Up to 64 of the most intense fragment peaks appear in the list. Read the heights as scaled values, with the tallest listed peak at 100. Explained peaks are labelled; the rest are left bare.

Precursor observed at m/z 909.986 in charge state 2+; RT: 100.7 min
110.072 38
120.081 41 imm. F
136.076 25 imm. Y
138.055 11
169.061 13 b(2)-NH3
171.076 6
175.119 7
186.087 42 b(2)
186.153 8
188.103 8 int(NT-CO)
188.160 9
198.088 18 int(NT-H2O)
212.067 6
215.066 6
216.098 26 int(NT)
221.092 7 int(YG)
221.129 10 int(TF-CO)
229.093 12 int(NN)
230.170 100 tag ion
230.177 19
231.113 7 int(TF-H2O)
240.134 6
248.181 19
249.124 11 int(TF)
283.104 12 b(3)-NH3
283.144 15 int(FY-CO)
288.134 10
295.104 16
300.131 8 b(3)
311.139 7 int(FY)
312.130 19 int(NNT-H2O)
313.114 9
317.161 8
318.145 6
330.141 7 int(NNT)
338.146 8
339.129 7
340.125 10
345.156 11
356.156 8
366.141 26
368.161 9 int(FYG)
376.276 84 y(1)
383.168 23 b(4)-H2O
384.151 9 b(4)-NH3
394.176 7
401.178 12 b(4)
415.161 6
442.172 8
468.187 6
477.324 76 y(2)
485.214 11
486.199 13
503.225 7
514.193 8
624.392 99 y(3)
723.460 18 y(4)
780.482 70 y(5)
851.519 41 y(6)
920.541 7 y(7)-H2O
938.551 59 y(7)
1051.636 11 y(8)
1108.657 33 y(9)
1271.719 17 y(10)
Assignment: ANNTFYGLSAGVFTK[TMT6plex]
Chance of being right: 0.99
Runners-up: none
Modified residues: a TMT 6/10/11-plex tag on K15
Formula: C81[13C]4H128N19[15N]O24
Matched intensity: 75%
Cleavages seen: 13 of 14
From protein: Aldehyde dehydrogenase 1A1 (ALDH1A1, P00352)
Position in protein: 421-435
Order not fixed by the main ion series: A1-N2

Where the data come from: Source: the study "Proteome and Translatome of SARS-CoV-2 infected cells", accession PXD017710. The sample originates from Homo sapiens. Experimental condition: run type: fraction series; material: cells; fraction: 8. Digestion enzyme: trypsin. Fragmentation: HCD; instrument: Q Exactive HF.